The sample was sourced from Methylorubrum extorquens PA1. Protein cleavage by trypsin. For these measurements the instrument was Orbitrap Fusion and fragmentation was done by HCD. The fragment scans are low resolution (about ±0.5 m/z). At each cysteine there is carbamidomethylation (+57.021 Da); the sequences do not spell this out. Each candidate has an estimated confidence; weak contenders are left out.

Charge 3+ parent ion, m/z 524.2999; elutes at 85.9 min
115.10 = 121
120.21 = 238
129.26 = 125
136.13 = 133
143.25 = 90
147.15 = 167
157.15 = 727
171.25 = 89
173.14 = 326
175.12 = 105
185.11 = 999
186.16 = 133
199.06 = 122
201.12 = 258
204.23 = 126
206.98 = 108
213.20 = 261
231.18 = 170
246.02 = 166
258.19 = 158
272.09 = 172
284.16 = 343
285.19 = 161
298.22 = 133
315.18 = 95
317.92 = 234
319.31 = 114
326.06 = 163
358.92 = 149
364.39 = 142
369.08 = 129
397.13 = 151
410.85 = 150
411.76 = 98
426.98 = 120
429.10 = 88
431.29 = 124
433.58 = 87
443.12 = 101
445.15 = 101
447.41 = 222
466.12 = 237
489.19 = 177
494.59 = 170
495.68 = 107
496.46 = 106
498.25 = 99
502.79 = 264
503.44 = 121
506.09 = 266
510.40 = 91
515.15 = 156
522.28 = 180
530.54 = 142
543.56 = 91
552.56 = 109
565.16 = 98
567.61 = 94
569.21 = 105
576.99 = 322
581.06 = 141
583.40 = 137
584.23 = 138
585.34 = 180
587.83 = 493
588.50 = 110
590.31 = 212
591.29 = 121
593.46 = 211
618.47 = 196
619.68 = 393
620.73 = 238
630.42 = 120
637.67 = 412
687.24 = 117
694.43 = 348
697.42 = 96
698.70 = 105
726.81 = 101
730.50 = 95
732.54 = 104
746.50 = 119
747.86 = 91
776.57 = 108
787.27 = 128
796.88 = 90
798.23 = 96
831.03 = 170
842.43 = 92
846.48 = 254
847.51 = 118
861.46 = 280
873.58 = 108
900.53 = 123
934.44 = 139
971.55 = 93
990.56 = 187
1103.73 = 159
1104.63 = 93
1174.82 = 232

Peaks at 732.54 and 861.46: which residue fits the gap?
Measured gap 128.92 versus residue mass 129.04: a match to glutamate (E).

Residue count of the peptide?
14 residues long.

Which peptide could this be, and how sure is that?
ALLVALEEWVKDGK
Confidence: almost certain

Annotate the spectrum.
y1 (147.15); a2 (157.15); b2 (185.11); y2 (204.23); b3 (298.22); y3 (319.31); y7(2+) (431.29); y4 (447.41); y9(2+) (552.56); y10(2+) (587.83); y11(2+) (637.67); y6 (732.54); y7 (861.46); y8 (990.56); y9 (1103.73); y9 M+1 (1104.63)